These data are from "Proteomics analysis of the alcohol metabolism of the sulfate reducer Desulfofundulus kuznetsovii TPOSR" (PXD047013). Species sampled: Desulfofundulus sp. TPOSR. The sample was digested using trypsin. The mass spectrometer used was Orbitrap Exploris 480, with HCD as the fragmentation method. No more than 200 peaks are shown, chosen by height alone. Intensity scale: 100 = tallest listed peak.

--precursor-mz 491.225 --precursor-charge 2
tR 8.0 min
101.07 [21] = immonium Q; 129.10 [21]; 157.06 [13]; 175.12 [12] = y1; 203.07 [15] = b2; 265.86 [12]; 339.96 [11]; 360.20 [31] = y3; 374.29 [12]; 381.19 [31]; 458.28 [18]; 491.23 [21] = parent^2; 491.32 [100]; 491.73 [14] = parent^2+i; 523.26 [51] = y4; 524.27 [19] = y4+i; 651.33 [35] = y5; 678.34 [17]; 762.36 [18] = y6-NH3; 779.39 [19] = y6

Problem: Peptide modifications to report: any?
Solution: None.

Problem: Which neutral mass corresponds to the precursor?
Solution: 980.435 Da [(m/z − 1.00728) × 2].

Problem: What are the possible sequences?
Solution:
1) SDQQYANR - 99%

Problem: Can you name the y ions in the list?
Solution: y1, y3, y4, y5 and y6.

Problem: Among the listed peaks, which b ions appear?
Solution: b2.

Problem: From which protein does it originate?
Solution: Drug resistance transporter, EmrB/QacA subfamily (SAMN02745219_02262, A0A1M6IBV7, Desulfofundulus thermosubterraneus), residues 2 to 9.

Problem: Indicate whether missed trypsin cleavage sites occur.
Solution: There are none.